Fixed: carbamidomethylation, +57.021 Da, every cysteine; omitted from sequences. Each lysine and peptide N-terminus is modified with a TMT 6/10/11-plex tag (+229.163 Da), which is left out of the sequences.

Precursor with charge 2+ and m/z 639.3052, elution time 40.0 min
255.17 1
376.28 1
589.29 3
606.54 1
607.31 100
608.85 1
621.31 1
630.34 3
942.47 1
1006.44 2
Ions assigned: 1006.44 -> b6, 630.34 -> precursor-H2O^2
Best match: GYMM[+15.9949]MFPR (0.25) or GYMMM[+15.9949]FPR (0.20) or GYM[+15.9949]MMFPR (0.15) or another sequence or form (0.40)
The doubt is over which residue is modified.
Measured neutral mass: 1276.596 Da

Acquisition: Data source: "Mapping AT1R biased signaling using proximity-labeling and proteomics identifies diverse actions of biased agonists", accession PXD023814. The sample was prepared from Homo sapiens. Conditions of this sample: material: cells (streptavidin-enriched proximity-labeled proteins); genotype: doxycycline-inducible AT1R-APEX overexpression; extract: biotin-streptavidin enrichment; method: TMT multiplexed labeling, Orbitrap. Protein cleavage by trypsin. Fragment ions were generated by CID. MS2 resolution: low (0.5 m/z tolerance).